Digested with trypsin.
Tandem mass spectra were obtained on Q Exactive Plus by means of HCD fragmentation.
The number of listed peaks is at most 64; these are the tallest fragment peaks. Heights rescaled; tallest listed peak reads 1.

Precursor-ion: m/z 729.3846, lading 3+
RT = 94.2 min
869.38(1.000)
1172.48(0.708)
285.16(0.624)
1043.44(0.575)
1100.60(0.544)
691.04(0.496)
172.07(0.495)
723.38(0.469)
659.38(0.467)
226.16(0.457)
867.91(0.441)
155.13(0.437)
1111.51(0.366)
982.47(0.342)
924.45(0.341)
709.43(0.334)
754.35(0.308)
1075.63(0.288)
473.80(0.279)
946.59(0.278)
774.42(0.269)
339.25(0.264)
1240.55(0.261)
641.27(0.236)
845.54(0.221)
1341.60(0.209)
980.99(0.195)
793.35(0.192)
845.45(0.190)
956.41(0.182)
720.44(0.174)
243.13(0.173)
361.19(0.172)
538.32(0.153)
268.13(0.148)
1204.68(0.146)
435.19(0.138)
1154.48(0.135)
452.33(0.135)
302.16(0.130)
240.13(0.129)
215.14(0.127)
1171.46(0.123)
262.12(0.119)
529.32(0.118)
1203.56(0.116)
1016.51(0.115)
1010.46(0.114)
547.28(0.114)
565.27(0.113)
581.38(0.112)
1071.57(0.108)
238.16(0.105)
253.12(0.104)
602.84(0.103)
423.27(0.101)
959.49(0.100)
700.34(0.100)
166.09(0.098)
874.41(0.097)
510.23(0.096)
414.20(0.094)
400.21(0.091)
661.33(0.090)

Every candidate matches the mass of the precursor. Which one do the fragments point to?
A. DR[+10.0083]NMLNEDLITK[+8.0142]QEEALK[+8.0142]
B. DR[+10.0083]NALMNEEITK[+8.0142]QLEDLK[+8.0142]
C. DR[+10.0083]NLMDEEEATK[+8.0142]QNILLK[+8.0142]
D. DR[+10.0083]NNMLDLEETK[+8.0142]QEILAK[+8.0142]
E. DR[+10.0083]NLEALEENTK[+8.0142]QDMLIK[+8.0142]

Select D (DR[+10.0083]NNMLDLEETK[+8.0142]QEILAK[+8.0142]). b and y ion matches: 8 for A, 2 for B, 2 for C, 28 for D and 2 for E.

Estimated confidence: near certain, 99%
Explained peaks:
ion	m/z
b7	869.38
y17³⁺	691.04
precursor-H2O³⁺	723.38
y11²⁺	659.38
y2	226.16
b14²⁺	867.91
y1	155.13
b9	1111.51
b8	982.47
b15²⁺	924.45
y6	709.43
b6	754.35
y9	1075.63
y8²⁺	473.80
y8	946.59
y3	339.25
b10	1240.55
b5	641.27
y7	845.54
b11	1341.60
b16²⁺	980.99
int. LE	243.13
y9²⁺	538.32
y10	1204.68
b7²⁺	435.19
y4	452.33
int. LE-CO	215.14
y9-H2O²⁺	529.32
b17²⁺	1016.51
y5	581.38
int. TK[+8.0142]	238.16
y10²⁺	602.84
y7²⁺	423.27
b4	510.23